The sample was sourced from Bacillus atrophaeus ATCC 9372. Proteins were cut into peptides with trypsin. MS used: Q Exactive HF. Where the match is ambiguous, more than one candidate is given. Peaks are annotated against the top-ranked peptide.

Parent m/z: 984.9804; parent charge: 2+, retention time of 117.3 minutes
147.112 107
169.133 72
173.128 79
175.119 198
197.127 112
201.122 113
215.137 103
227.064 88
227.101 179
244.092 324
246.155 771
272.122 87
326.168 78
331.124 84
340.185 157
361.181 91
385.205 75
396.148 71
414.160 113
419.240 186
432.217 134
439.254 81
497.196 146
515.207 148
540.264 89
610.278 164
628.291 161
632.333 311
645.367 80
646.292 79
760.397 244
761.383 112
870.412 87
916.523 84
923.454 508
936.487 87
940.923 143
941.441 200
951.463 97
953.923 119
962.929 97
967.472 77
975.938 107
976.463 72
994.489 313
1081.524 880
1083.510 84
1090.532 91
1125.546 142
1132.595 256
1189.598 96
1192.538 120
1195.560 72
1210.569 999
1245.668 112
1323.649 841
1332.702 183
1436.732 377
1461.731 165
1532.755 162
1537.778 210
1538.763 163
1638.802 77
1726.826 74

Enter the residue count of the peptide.
18 residues.

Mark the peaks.
175.119: y1 +R, 246.155: y2 +A, 361.181: y3 +D, 432.217: y4 +A, 632.333: y6 +SI, 760.397: y7 +Q, 923.454: y8 +Y, 994.489: y9 +A, 1081.524: y10 +S, 1210.569: y11 +E, 1323.649: y12 +L, 1436.732: y13 +L, 1537.778: y14 +T, 244.092: b2 +DQ, 331.124: b3 +S, 227.064: b2-NH3, 414.160: b4-H2O, 515.207: b5-H2O, 628.291: b6-H2O, 870.412: b8-H2O, 1192.538: b11-NH3, 976.463: precursor-NH3^2, 173.128: SI-CO internal, 197.127: TL-H2O internal, 201.122: SI internal, 215.137: TL internal

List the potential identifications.
* DQSTTLLESAYQSIADAR	0.99

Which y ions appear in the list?
y1, y2, y3, y4, y6, y7, y8, y9, y10, y11, y12, y13 and y14.

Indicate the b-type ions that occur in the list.
b2 and b3.

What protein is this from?
DUF2564 family protein (BATR1942_08825, A0ABM5LXV0), residues 33 to 50.

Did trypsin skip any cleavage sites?
No, none.